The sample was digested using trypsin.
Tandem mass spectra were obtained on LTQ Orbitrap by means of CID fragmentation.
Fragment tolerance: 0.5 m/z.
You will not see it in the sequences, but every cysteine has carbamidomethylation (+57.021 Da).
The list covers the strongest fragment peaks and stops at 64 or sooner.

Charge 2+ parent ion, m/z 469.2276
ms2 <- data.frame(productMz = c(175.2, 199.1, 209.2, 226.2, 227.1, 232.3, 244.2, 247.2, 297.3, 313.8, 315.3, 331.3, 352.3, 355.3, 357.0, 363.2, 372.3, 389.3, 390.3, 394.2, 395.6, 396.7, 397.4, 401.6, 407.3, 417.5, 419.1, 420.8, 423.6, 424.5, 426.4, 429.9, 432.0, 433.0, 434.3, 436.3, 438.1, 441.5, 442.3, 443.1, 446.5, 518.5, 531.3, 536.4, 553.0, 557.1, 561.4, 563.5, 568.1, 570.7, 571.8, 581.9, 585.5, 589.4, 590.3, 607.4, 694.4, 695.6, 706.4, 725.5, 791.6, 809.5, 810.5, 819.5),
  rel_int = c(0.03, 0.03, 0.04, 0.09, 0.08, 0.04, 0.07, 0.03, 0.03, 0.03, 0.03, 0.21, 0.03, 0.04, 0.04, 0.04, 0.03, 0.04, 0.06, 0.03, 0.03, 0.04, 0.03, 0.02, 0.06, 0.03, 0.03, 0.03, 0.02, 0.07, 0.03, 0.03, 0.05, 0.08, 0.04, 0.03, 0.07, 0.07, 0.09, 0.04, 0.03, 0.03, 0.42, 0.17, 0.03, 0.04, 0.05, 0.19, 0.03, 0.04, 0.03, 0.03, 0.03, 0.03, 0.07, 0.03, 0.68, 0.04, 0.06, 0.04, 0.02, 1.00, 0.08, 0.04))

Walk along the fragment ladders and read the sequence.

The precursor ion at m/z 469.2276 carries charge 2+, so its neutral mass is 936.441 Da.

We read the y series from the C-terminus, starting from water plus a proton (19.018):
y1 175.2: +156.2 = R
y2 232.3: +57.1 = G
y3 331.3: +99.0 = V
y5 531.3: +200.0 = possibly A + E, or L/I + S, or T + V (order not shown)
y6 694.4: +163.1 = Y
y7 809.5: +115.1 = D
MH+ minus the last y ion: 127.9 = K/Q

Starting from a proton (1.007), the b series reads from the N-terminus:
b2 244.2: +243.2 = possibly D + K/Q, or E + N, or G + W, or R + S (order not shown)
b3 407.3: +163.1 = Y
b5 607.4: +200.1 = possibly A + E, or L/I + S, or T + V (order not shown)
b6 706.4: +99.0 = V
Subtracting water and the last b ion from MH+: 213.0 = possibly G + R, or N + V (order not shown)

The steps fix (K/Q)DY<gap 200.1>VGR, where a mass stands for residues that they leave open.

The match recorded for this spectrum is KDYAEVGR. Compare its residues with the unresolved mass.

200.1 Da is AE, whose residues add up to 200.080.
Its calculated mass is 936.466 Da, and the precursor gives 936.441.

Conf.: secure
Assignments:
809.5 → y7
694.4 → y6
531.3 → y5
331.3 → y3
442.3 → y4-H2O
226.2 → b2-H2O
810.5 → y7 isotope
590.3 → b5-NH3
244.2 → b2
706.4 → b6
407.3 → b3
390.3 → b3-NH3
389.3 → b3-H2O
695.6 → y6 isotope
232.3 → y2
175.2 → y1
607.4 → b5
589.4 → b5-H2O